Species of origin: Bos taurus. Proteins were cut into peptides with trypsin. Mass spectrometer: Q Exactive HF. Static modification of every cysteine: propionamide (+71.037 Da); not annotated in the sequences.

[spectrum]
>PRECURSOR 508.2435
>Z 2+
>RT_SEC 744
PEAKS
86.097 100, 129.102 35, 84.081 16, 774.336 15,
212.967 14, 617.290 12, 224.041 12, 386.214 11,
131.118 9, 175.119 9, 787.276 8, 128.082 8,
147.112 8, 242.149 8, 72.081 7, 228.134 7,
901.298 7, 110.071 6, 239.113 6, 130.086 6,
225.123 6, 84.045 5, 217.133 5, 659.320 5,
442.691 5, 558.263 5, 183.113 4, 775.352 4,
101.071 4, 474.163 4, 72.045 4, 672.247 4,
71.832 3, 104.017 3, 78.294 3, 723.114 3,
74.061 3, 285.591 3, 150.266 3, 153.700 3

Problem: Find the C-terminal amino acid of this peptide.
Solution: R (arginine).

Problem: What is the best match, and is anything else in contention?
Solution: LQDTGDGPGR - very high, 99%

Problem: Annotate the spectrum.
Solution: 175.119 y1; 386.214 y4; 558.263 y6; 774.336 y8; 242.149 b2; 442.691 y9-H2O++; 225.123 b2-NH3; 74.061 immonium T; 84.045 immonium Q-NH3; 86.097 immonium L/I; 101.071 immonium Q